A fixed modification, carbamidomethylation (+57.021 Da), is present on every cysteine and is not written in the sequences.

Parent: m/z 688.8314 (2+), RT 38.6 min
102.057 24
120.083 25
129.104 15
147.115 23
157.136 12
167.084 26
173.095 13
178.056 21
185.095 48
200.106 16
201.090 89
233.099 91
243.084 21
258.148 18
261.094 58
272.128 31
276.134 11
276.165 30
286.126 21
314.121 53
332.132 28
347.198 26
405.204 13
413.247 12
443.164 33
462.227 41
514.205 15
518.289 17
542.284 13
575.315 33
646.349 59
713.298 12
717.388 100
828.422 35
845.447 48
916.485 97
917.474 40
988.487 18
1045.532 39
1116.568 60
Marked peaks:
| m/z | ion |
|---|---|
| 147.115 | y1 +K |
| 347.198 | y3 +AE |
| 462.227 | y4 +D |
| 575.315 | y5 +L |
| 646.349 | y6 +A |
| 717.388 | y7 +A |
| 845.447 | y8 +Q |
| 916.485 | y9 +A |
| 1045.532 | y10 +E |
| 1116.568 | y11 +A |
| 261.094 | b2 +EM |
| 332.132 | b3 +A |
| 129.104 | y1-18 |
| 258.148 | y2-18 |
| 828.422 | y8-17 |
| 243.084 | b2-18 |
| 314.121 | b3-18 |
| 443.164 | b4-18 |
| 514.205 | b5-18 |
| 713.298 | b7-18 |
| 102.057 | a1 |
| 233.099 | a2 |
| 173.095 | internal-AE-28 |
| 200.106 | internal-AQ |
| 201.090 | internal-AE |
| 272.128 | internal-AEA |
Candidate: EMAEAQAALDAEK (prob. 99%)
Modified residues: none
Elemental formula: C56H93N15O23S
Explained intensity: 78%
Bonds covered: 10 of 12
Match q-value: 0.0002
Observed mass: 1375.648 Da
Residues whose order the peaks leave open: E1-M2, A11-E12

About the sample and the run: Recorded for this sample: material: bacterial cells; medium: meat simulation medium; time: exponential growth phase. Enzymatic digestion was performed using trypsin. Peptides were fragmented with HCD and the spectra were recorded on Q Exactive HF-X.